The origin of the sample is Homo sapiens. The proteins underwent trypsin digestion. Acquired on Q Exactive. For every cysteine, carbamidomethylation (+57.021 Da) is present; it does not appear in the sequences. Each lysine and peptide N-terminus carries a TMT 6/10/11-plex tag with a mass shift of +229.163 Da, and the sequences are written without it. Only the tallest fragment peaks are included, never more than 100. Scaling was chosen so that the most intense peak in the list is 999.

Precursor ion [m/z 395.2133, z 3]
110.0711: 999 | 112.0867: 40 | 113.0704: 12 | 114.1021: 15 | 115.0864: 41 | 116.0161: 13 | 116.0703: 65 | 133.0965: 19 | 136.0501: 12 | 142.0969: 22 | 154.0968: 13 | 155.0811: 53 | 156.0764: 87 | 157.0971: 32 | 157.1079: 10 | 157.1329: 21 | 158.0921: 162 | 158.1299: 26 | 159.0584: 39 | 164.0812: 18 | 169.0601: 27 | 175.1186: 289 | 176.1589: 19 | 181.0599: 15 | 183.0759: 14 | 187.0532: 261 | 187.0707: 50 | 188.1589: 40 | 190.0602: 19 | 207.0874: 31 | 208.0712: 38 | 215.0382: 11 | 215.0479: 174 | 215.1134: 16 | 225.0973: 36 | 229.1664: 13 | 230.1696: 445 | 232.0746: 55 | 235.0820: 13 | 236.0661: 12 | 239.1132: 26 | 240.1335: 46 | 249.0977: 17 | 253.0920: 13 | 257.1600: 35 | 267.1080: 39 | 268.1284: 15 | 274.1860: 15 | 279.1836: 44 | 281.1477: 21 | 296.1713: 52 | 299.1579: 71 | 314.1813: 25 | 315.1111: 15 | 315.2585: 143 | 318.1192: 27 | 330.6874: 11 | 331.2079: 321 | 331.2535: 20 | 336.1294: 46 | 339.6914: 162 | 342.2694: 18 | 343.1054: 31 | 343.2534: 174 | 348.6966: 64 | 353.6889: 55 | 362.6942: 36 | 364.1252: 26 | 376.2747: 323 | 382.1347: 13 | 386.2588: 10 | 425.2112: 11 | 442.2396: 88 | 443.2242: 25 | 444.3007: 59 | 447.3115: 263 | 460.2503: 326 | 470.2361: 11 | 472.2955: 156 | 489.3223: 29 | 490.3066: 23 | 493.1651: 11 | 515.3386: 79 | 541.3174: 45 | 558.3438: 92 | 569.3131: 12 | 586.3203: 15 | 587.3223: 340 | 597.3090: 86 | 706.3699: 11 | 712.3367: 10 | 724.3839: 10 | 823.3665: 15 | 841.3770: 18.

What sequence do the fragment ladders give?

The precursor sits at m/z 395.2133 with charge 3+, so the neutral mass is 1182.618 Da.

y ladder as read from the C-terminus, with water plus a proton (19.018) as the base:
y1 175.1186: +156.1008 = R
y2 274.1860: +99.0674 = V
y3 331.2079: +57.0219 = G
y4 460.2503: +129.0424 = E
y5 597.3090: +137.0587 = H
y6 712.3367: +115.0277 = perhaps D
y7 841.3770: +129.0403 = E
Gap from the last y ion to MH+: 342.25 = L/I with the terminal +229.16

b series read N-terminus first; origin at a proton (1.007):
b1 343.2534: +342.2461 = L/I with the terminal +229.16
b2 472.2955: +129.0421 = E
b3 587.3223: +115.0268 = perhaps D
b4 724.3839: +137.0616 = H

Sequence with mass gaps: LE{115.0268}HEGVR. Each L may be isoleucine.

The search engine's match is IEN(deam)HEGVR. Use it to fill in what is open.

115.0268: N(deam), 115.027 by calculation
Total: 1182.620 Da calculated, 1182.618 Da from the precursor.

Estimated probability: 0.99
Ions assigned: 110.07 (imm H); 112.09 (imm R-NH3); 157.10 (internal GV); 157.11 (y1-H2O); 158.09 (y1-NH3); 169.06 (internal EG-H2O); 175.12 (y1); 187.07 (internal EG); 225.10 (internal N(deam)H-CO); 230.17 (whole tag); 239.11 (internal HE-CO); 249.10 (internal HE-H2O); 253.09 (internal N(deam)H); 257.16 (y2-NH3); 267.11 (internal HE); 274.19 (y2); 299.16 (y5(2+)); 314.18 (y3-NH3); 315.26 (a1); 331.21 (y3); 343.25 (b1); 353.69 (b4-H2O(2+)); 362.69 (b4(2+)); 364.13 (internal EN(deam)H-H2O); 382.13 (internal EN(deam)H); 442.24 (y4-H2O); 443.22 (y4-NH3); 444.30 (a2); 460.25 (y4); 472.30 (b2); 569.31 (b3-H2O); 587.32 (b3); 597.31 (y5); 706.37 (b4-H2O); 712.34 (y6); 724.38 (b4); 823.37 (y7-H2O); 841.38 (y7)